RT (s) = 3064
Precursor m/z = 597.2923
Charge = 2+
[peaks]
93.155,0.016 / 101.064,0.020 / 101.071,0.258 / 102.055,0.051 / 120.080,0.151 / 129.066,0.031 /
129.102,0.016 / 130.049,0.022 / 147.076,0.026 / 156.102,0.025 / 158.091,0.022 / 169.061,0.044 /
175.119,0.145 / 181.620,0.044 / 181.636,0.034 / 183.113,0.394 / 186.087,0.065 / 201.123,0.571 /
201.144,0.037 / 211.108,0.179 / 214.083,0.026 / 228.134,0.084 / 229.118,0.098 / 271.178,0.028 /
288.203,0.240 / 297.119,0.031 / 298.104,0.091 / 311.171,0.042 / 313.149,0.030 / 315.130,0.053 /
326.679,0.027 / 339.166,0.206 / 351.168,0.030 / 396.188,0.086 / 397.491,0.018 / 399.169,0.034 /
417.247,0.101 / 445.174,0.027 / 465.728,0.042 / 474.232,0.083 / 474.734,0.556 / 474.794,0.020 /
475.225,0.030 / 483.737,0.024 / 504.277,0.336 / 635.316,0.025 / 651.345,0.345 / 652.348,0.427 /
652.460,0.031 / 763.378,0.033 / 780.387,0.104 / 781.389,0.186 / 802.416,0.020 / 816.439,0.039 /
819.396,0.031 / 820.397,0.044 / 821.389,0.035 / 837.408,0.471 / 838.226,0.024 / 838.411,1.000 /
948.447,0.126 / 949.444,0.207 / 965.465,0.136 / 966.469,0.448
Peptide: EVQGEFSELR
Reliability: 0.99
Modified residues: none
Calculated mass: 1192.5724 Da
Intensity explained: 49%
Cleavages seen: 8 of 9
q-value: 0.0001
Residues the ladder does not order: E1-V2
Assigned peaks:
175.119 → y1
288.203 → y2
417.247 → y3
504.277 → y4
651.345 → y5
780.387 → y6
837.408 → y7
965.465 → y8
229.118 → b2
158.091 → y1-NH3
271.178 → y2-NH3
819.396 → y7-H2O
948.447 → y8-NH3
474.232 → y8-H2O^2+
211.108 → b2-H2O
339.166 → b3-H2O
396.188 → b4-H2O
102.055 → a1
201.123 → a2
186.087 → internal-QG
228.134 → internal-VQ
297.119 → internal-QGE-H2O
315.130 → internal-QGE
101.071 → immonium Q
120.080 → immonium F

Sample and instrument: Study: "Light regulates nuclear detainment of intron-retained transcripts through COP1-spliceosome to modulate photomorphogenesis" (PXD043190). Species sampled: Arabidopsis thaliana. Digestion enzyme: trypsin. Run on Orbitrap Fusion, fragmented with HCD.